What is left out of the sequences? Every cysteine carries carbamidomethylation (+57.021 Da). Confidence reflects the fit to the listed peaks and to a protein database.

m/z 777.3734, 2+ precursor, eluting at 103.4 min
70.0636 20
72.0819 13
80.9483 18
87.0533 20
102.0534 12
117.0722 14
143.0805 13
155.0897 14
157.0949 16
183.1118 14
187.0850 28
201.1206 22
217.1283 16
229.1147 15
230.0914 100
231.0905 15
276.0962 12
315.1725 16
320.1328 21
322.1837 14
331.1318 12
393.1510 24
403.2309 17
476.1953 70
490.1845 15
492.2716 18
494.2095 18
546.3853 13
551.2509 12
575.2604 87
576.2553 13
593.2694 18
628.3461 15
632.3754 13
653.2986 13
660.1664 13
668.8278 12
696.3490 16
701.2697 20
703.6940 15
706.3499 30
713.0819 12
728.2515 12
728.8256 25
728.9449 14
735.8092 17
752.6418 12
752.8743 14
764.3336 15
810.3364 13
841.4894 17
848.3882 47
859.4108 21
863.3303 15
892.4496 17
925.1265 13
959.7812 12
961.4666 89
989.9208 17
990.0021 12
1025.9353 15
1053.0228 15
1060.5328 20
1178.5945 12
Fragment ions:
230.0914  b1
961.4666  y8
575.2604  b4-H2O
476.1953  b3-H2O
848.3882  y7
706.3499  b5
393.1510  b2
201.1206  TV internal
70.0636  imm P
87.0533  imm N
1060.5328  y9
593.2694  b4
494.2095  b3
183.1118  TV-H2O internal
72.0819  imm V
102.0534  imm E
551.2509  y4
Possible identities:
  (carb)-WYTVIAPENFDR (confidence 90%)
PTMs: carbamylation on the N-terminus
Monoisotopic mass: 1552.7310 Da
Mass error: +0.8 ppm
Explained intensity: 46%
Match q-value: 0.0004
Protein: Small ribosomal subunit protein eS1 (rps3AR, I3R3R3)
Organism: Haloferax mediterranei
Measured neutral mass: 1552.732 Da

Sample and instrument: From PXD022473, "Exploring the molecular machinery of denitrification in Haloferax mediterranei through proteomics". The sample originates from Haloferax mediterranei ATCC 33500. The sample: strain: R-4 (ATCC 33500); material: membrane fraction (detergent micelles); genotype: wild type; treatment: anaerobic with 50 mM nitrate (denitrifying); time: 6 days anaerobic incubation; medium: 20% salt water with 0.5% yeast extract; extract: Triton X-100 solubilised membrane proteins; method: reversed-phase peptide LC, positive ESI QTOF, Auto MS/MS. Protease: trypsin. Fragmented by CID.